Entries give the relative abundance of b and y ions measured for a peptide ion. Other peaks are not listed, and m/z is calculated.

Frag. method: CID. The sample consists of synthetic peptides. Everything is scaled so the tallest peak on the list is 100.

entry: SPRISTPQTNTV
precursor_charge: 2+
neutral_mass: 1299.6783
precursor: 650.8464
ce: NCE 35
m_z: [219.134,333.177,341.193,434.225,454.277,484.762,541.309,558.804,562.283,592.307,607.330,659.336,760.384,847.416,867.468,960.500,968.516,1082.559]
intensity: [3.00,2.00,3.00,5.00,8.00,2.00,22.00,1.00,2.00,100.00,4.00,38.99,11.00,4.00,15.00,3.00,12.00,10.00]
annotation: ["y2+","y3+","b3+","y4+","b4+","b9++","b5+","y10++","y5+","b11++","y11++","y6+","y7+","y8+","b8+","y9+","b9+","b10+"]

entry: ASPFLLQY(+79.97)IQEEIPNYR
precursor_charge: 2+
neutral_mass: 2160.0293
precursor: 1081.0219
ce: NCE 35
m_z: [452.225,516.282,549.278,629.366,662.362,757.424,791.405,920.447,1000.454,1001.987,1045.503,1048.506,1113.538,1161.590,1241.597,1370.639,1404.620,1499.682,1532.678,1612.766,1645.762,1758.846,1986.925]
intensity: [1.00,2.00,100.00,4.00,17.00,3.00,12.00,14.00,7.00,17.00,2.00,15.00,7.00,8.00,9.00,11.00,9.00,18.99,4.00,74.02,6.00,1.00,2.00]
annotation: ["y3+","b5+","y4+","b6+","y5+","b7+","y6+","y7+","b8+","y15++","y16++","y8+","b9+","y9+","b10+","b11+","y10+","b12+","y11+","b13+","y12+","y13+","b16+"]

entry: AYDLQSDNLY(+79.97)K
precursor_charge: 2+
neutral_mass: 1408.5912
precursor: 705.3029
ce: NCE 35
m_z: [235.108,350.135,390.142,463.219,474.197,503.227,530.739,588.253,591.277,617.269,669.784,678.309,732.296,793.336,819.328,907.379,947.387,1020.463,1060.471,1175.498,1263.493]
intensity: [8.00,45.00,18.99,18.99,3.00,7.00,5.00,15.00,29.00,12.00,8.00,9.00,18.99,5.00,100.00,3.00,11.00,12.00,27.00,37.99,8.00]
annotation: ["b2+","b3+","y2+","b4+","y7++","y3+","y8++","y9++","b5+","y4+","y10++","b6+","y5+","b7+","y6+","b8+","y7+","b9+","y8+","y9+","b10+"]

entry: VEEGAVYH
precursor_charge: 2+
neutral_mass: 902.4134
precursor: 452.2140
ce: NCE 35
m_z: [156.077,229.118,319.140,358.161,402.680,415.182,418.208,486.219,489.246,546.267,585.288,675.310,804.352]
intensity: [2.00,52.98,7.00,11.00,4.00,2.00,8.00,3.00,4.00,27.00,2.00,100.00,7.00]
annotation: ["y1+","b2+","y2+","b3+","y7++","b4+","y3+","b5+","y4+","y5+","b6+","y6+","y7+"]

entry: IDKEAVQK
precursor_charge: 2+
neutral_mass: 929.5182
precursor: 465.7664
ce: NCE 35
m_z: [147.113,229.118,243.632,275.171,328.684,351.711,357.213,374.240,392.714,409.224,445.277,486.256,557.293,574.320,656.361,702.414,784.420,817.441]
intensity: [7.45,11.70,8.51,7.45,2.13,100.00,7.45,6.38,5.32,60.64,35.11,10.64,10.64,48.93,14.89,41.48,15.95,21.28]
annotation: ["y1+","b2+","b4++","y2+","b6++","y6++","b3+","y3+","b7++","y7++","y4+","b4+","b5+","y5+","b6+","y6+","b7+","y7+"]

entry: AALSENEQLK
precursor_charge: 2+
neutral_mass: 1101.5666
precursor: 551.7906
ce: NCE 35
m_z: [256.166,260.197,343.198,380.695,388.255,424.211,472.240,480.753,516.272,517.298,586.283,631.341,715.326,760.384,843.384,847.416,956.468,960.500]
intensity: [10.00,4.00,7.00,2.00,4.00,2.00,18.99,100.00,12.00,8.00,6.00,20.00,6.00,21.00,4.00,49.00,9.00,11.00]
annotation: ["b3+","y2+","b4+","y6++","y3+","y7++","b5+","y8++","y9++","y4+","b6+","y5+","b7+","y6+","b8+","y7+","b9+","y8+"]

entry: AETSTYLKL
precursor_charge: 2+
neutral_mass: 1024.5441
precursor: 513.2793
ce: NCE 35
m_z: [201.087,260.197,268.676,302.135,362.716,373.281,389.167,413.239,447.732,477.761,490.214,536.344,637.392,653.278,724.424,766.362,825.472,894.457]
intensity: [30.00,31.01,1.00,11.00,2.00,9.00,3.00,9.00,36.01,7.00,20.00,14.00,13.00,13.00,27.00,39.99,100.00,43.99]
annotation: ["b2+","y2+","y4++","b3+","y6++","y3+","b4+","y7++","b8++","y8++","b5+","y4+","y5+","b6+","y6+","b7+","y7+","b8+"]

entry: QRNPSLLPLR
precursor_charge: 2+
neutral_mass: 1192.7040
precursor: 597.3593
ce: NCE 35
m_z: [175.119,285.167,288.203,292.151,348.693,349.732,385.256,398.258,399.210,405.235,453.761,455.279,496.263,498.340,510.303,533.330,583.295,611.424,696.379,698.456,795.509,809.463,906.516,909.552,1019.600]
intensity: [12.00,22.00,3.00,2.00,4.00,1.00,47.00,5.00,26.00,2.00,4.00,2.00,2.00,23.00,2.00,11.00,5.00,10.00,16.00,9.00,100.00,89.99,2.00,77.98,46.00]
annotation: ["y1+","b2+","y2+","b5++","b6++","y6++","y3+","y7++","b3+","b7++","b8++","y8++","b4+","y4+","b9++","y9++","b5+","y5+","b6+","y6+","y7+","b7+","b8+","y8+","b9+"]

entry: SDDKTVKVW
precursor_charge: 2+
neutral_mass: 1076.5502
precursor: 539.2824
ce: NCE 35
m_z: [203.066,205.097,304.166,316.692,318.093,380.739,387.703,432.261,437.237,438.253,446.188,495.766,531.329,547.236,632.377,646.304,760.472,774.399,873.468,875.499]
intensity: [4.00,40.99,9.00,22.00,5.00,5.00,2.00,100.00,98.00,40.99,13.00,4.00,97.02,6.00,10.00,16.00,3.00,10.00,99.02,4.00]
annotation: ["b2+","y1+","y2+","y5++","b3+","y6++","b7++","y3+","b8++","y7++","b4+","y8++","y4+","b5+","y5+","b6+","y6+","b7+","b8+","y7+"]

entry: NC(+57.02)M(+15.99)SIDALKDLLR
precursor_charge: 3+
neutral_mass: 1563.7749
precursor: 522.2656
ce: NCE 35
m_z: [175.119,275.081,288.203,322.708,379.250,401.287,414.769,422.116,472.282,509.148,516.314,528.824,572.340,582.755,639.297,644.409,645.858,695.839,725.873,737.259,828.530,921.380]
intensity: [1.00,14.00,3.00,6.00,3.00,6.00,31.01,5.00,16.00,2.00,24.00,4.00,95.02,4.00,2.00,7.00,100.00,1.00,14.00,6.00,1.00,2.00]
annotation: ["y1+","b2+","y2+","y5++","y6++","y3+","y7++","b3+","y8++","b4+","y4+","y9++","y10++","b10++","b11++","y5+","y11++","b12++","y12++","b6+","y7+","b8+"]

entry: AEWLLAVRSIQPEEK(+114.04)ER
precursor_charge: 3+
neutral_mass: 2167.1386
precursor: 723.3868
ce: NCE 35
m_z: [273.653,304.162,387.166,451.222,470.274,500.250,513.790,515.252,546.299,570.332,571.794,613.334,615.310,634.362,675.342,682.888,684.372,693.360,742.894,778.413,783.440,804.385,811.930,834.955,891.497,901.437,932.999,939.541,984.537,997.521,1026.573,1029.496,1139.657,1229.612,1267.716]
intensity: [1.00,2.00,22.00,47.00,6.00,24.00,9.00,5.00,7.00,11.00,4.00,18.99,5.00,12.00,9.00,3.00,20.00,27.00,37.99,68.99,12.00,7.00,2.00,72.02,54.98,100.00,2.00,10.00,18.01,2.00,10.00,21.00,12.00,3.00,15.00]
annotation: ["y3++","y2+","b3+","y6++","b8++","b4+","b9++","y7++","y3+","b10++","y8++","b5+","y9++","b11++","y4+","b12++","b6+","y10++","y11++","y12++","b7+","y5+","b14++","y13++","y14++","y6+","b15++","b8+","y15++","b16++","b9+","y7+","b10+","y9+","b11+"]